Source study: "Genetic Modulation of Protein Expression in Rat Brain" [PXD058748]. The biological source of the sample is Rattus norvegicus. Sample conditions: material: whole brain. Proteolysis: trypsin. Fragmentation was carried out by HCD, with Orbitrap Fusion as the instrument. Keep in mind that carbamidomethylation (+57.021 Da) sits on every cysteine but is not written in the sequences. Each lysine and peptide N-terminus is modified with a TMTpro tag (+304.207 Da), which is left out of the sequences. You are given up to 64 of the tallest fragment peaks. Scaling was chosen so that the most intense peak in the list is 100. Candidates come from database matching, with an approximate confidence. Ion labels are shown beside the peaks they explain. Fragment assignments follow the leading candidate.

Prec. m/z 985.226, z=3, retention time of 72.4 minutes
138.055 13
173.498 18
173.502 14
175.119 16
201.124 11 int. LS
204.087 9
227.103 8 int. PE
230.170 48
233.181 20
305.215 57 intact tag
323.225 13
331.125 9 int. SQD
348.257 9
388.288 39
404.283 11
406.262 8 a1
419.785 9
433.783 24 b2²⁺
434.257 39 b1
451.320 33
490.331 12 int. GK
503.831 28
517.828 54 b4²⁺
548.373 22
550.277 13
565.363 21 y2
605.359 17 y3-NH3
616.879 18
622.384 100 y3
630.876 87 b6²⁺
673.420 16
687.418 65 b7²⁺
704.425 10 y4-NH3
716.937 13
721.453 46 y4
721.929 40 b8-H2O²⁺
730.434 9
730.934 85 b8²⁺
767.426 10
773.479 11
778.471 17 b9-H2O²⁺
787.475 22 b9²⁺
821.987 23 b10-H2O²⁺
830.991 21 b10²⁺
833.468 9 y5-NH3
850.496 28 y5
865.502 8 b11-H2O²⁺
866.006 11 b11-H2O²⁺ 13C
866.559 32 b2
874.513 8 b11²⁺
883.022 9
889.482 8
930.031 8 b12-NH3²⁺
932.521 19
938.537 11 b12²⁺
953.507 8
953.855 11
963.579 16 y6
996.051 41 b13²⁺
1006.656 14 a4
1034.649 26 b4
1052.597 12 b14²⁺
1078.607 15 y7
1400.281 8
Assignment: EKPAPELSLSSQDLEVGKN
Confidence: 0.99
Elemental formula: C111[13C]21H220N26[15N]6O42
Backbone bonds with an ion: 15 of 18
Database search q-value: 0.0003
Organism: Rattus norvegicus
Neutral mass: 2952.656 Da